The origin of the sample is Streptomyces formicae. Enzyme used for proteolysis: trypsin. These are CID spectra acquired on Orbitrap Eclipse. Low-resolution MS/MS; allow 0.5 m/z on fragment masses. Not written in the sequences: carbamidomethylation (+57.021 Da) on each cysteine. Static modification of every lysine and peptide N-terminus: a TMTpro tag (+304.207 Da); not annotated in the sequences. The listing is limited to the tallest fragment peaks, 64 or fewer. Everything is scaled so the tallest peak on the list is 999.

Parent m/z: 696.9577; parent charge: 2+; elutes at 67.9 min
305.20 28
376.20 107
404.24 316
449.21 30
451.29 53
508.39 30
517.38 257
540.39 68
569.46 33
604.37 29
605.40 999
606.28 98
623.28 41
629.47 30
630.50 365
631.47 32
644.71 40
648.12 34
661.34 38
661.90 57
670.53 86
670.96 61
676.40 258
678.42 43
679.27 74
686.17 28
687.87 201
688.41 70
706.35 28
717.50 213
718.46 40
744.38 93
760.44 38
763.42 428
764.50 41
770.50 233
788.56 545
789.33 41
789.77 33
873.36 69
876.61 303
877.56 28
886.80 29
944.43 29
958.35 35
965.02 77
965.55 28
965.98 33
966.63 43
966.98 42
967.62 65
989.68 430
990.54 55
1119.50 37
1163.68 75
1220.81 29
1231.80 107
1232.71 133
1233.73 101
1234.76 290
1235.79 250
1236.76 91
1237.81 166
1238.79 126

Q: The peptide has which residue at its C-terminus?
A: Residue: lysine (K).

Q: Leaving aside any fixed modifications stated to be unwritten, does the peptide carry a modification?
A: Modifications to report: none.

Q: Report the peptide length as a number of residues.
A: The peptide is 8 residues long.

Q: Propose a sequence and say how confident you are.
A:
* VLLSAPGK (99%)

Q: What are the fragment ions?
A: 376.20 = a1, 404.24 = b1, 451.29 = y1, 508.39 = y2, 517.38 = b2, 605.40 = y3, 606.28 = y3 M+1, 630.50 = b3, 631.47 = b3 M+1, 676.40 = y4, 687.87 = p-H2O²⁺, 717.50 = b4, 718.46 = b4 M+1, 763.42 = y5, 764.50 = y5 M+1, 770.50 = b5-H2O, 788.56 = b5, 876.61 = y6, 877.56 = y6 M+1, 989.68 = y7, 990.54 = y7 M+1

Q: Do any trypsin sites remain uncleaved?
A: No missed cleavages.

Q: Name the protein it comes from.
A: NAD-dependent glyceraldehyde-3-phosphate dehydrogenase (KY5_7208, A0A291QL37), residues 120 to 127.

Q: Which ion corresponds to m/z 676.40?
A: The peak at m/z 676.40 is y4: the last 4 residues (APGK), charge 1+.

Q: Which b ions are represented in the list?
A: b1, b2, b3, b4 and b5.